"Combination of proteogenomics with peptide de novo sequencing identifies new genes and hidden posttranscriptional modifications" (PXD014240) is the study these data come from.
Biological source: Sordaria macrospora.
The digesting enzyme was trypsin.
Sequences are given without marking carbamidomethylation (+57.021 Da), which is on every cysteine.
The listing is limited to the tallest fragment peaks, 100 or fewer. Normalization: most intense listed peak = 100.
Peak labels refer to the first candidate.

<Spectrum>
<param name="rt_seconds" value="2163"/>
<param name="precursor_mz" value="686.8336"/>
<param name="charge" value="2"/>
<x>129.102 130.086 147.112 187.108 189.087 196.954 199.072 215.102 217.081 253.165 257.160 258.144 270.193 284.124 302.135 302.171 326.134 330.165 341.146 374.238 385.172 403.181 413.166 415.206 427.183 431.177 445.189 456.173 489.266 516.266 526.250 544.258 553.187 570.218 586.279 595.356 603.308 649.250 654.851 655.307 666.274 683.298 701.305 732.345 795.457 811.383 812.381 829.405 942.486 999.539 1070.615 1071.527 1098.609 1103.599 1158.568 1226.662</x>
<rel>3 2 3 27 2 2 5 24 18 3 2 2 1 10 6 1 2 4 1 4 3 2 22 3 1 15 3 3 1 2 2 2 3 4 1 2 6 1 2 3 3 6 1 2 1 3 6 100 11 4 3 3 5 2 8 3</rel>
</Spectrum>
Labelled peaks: y7 = 829.405, a2 = 187.108, b2 = 215.102, b4-H2O = 413.166, SE internal = 217.081, b4 = 431.177, y8 = 942.486, b3-H2O = 284.124, y10 = 1158.568, PENDNL internal = 683.298, b3 = 302.135, y7-NH3 = 812.381, y5 = 603.308, SE-H2O internal = 199.072, PENDN internal = 570.218, y3 = 374.238, SEI internal = 330.165, y1 = 147.112, y9 = 1071.527, y7^2 = 415.206, y7-H2O = 811.383, PEND internal = 456.173, y1-H2O = 129.102, b5 = 544.258, y6 = 732.345, SE-CO internal = 189.087, a4 = 403.181, a5 = 516.266, b5-H2O = 526.250, y1-NH3 = 130.086, PEN internal = 341.146, y5-NH3 = 586.279, y4 = 489.266
Peptide matches:
- DVSEIPENDNLK (confidence 0.99)
Modifications: none; Elemental formula: C57H93N15O24; Calculated monoisotopic mass: 1371.6518 Da; Mass error: +0.6 ppm; Intensity explained: 86%; Backbone bonds with an ion: 9 of 11; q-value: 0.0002; Source protein: Pyrroloquinoline quinone-dependent pyranose dehydrogenase beta-propeller domain-containing protein (SMACR_09305, A0A8S8ZWW0); Position in protein: 283-294; Neutral mass: 1371.653 Da; Specificity: one end was not made by the enzyme; Order not fixed by the main ion series: D1-V2, N10-L11